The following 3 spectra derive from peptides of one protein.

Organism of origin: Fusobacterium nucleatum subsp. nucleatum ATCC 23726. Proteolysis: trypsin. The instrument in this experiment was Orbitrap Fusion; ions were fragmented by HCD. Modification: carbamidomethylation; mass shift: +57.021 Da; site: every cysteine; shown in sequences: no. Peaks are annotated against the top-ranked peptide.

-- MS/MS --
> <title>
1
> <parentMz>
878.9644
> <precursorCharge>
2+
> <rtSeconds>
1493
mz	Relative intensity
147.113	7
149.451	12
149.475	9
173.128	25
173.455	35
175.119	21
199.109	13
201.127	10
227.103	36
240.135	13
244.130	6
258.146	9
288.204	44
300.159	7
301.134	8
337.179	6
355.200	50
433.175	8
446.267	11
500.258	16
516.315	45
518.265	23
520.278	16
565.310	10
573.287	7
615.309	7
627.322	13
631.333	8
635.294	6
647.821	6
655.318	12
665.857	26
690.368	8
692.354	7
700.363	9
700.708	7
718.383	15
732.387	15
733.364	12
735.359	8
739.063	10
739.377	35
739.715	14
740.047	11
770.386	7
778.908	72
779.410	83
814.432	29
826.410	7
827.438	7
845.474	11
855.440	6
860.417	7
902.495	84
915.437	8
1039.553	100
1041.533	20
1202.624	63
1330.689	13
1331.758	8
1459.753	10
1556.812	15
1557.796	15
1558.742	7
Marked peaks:
y1 +R	175.119
y2 +I	288.204
y4 +VE	516.315
y5 +D	631.333
y6 +T	732.387
y7 +L	845.474
y8 +G	902.495
y9 +H	1039.553
y9²⁺	520.278
y10 +Y	1202.624
y11 +K	1330.689
y11²⁺	665.857
y12 +E	1459.753
y13 +P	1556.812
y13²⁺	778.908
b2 +SL	201.127
b6	718.383
b7 +H	855.440
b13²⁺	735.359
y13-NH3²⁺	770.386
b6-H2O	700.363
a2	173.128
a7	827.438
int PE-CO	199.109
int PE	227.103
int EK-H2O	240.135
int EK	258.146
int PEK	355.200
int PEKY	518.265
int PEKYH	655.318
y13²⁺ 13C	779.410
First choice: SLPEKYHGLTDVEIR (prob. 0.99)

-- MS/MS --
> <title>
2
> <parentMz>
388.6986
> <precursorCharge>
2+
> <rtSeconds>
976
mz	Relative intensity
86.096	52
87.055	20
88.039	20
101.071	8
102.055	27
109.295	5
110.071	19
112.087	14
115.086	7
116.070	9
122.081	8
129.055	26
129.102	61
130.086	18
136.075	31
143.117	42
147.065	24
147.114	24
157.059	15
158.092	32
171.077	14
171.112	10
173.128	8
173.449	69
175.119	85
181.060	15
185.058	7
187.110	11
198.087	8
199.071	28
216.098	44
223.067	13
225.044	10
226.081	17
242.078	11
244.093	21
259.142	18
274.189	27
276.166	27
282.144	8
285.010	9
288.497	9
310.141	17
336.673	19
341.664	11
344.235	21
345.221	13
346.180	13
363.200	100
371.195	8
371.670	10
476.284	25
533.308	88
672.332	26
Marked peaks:
y1 +R	175.119
y2 +T	276.166
y3 +S	363.200
y4 +I	476.284
y5 +G	533.308
b2 +NE	244.093
y1-NH3	158.092
y2-NH3	259.142
b2-H2O	226.081
a1	87.055
a2	216.098
int GI-CO	143.117
int GI	171.112
imm. L/I	86.096
imm. E	102.055
imm. R-NH3	112.087
First choice: NEGISTR (prob. 0.95)

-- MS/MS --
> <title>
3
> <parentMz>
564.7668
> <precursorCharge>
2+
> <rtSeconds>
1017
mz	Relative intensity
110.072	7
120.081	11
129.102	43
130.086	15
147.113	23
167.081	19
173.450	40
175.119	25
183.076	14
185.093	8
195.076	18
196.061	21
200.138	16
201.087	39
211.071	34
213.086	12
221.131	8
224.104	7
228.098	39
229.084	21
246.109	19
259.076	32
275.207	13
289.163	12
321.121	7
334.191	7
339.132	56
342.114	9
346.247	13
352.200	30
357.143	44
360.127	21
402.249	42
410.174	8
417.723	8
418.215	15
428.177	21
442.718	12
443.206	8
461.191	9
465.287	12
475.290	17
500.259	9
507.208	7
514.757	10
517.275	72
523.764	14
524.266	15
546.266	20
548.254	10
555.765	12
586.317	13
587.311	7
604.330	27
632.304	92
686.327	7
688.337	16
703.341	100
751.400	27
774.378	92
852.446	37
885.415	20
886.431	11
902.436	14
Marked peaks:
y1 +K	147.113
y2 +K	275.207
y3 +A	346.247
y4 +E	475.290
y5 +E	604.330
y6 +F	751.400
y7 +T	852.446
y1-H2O	129.102
y1-NH3	130.086
y5-H2O	586.317
y5-NH3	587.311
y7-H2O²⁺	417.723
y7-NH3²⁺	418.215
b2-CH4SO	213.086
b2-H2O	259.076
b3-H2O	360.127
precursor-H2O²⁺	555.765
imm. F	120.081
First choice: EM[+15.9949]TFEEAKK (prob. 0.99)

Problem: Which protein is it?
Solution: Lysine--tRNA ligase (lysS, Q8RG52).

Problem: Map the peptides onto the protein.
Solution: SLPEKYHGLTDVEIR (140-154), NEGISTR (252-258), EMTFEEAKK (331-339).

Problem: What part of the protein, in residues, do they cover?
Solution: Coverage: 31 of 493 residues, 6%.